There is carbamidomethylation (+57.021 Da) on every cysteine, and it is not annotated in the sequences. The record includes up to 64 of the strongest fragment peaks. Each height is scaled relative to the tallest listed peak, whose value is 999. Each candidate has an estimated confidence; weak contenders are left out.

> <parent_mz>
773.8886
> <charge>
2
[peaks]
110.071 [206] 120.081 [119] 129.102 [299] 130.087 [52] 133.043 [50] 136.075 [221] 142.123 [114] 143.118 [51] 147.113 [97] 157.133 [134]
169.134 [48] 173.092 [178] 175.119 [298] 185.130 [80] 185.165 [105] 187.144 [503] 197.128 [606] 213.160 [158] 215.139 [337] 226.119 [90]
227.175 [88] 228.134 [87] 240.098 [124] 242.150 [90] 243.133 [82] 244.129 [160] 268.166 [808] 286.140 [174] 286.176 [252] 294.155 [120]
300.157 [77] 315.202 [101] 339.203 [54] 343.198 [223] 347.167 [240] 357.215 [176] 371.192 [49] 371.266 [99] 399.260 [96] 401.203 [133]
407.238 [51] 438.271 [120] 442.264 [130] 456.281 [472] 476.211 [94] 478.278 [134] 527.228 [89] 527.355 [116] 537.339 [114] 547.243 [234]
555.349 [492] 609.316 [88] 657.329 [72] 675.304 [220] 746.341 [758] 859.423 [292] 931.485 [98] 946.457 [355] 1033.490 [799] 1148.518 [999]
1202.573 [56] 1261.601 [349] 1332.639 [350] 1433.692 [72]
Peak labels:
| m/z | ion |
|---|---|
| 157.13 | AL-CO internal |
| 173.09 | TA internal |
| 175.12 | y1 |
| 185.13 | AL internal |
| 187.14 | a2 |
| 197.13 | b2-H2O |
| 215.14 | b2 |
| 268.17 | b3-H2O |
| 286.18 | b3 |
| 300.16 | ALD internal |
| 347.17 | y3 |
| 371.27 | a4 |
| 399.26 | b4 |
| 401.20 | TALD internal |
| 476.21 | y4 |
| 547.24 | y5 |
| 675.30 | y6 |
| 746.34 | y7 |
| 859.42 | y8 |
| 946.46 | y9 |
| 1033.49 | y10 |
| 1148.52 | y11 |
| 1261.60 | y12 |
| 1332.64 | y13 |
| 1433.69 | y14 |
Putative IDs: {"ITALDSSLAQAEGDR": "high, 99%"}
Mods: none | Molecular formula: C63H107N19O26 | Mass error: -0.5 ppm | Protein match: CEP250 coiled coil domain-containing protein (NEMVEDRAFT_v1g165346, A7S1K9) | Position in protein: 105-119 | Organism: Nematostella vectensis | Observed mass: 1545.763 Da

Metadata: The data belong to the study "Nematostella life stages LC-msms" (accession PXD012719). Source species: Nematostella vectensis. The peptides result from digestion with trypsin. The mass spectrometer was Q Exactive. Peaks come from MaxQuant's processed lists, in which most multiply charged fragments are given as 1+.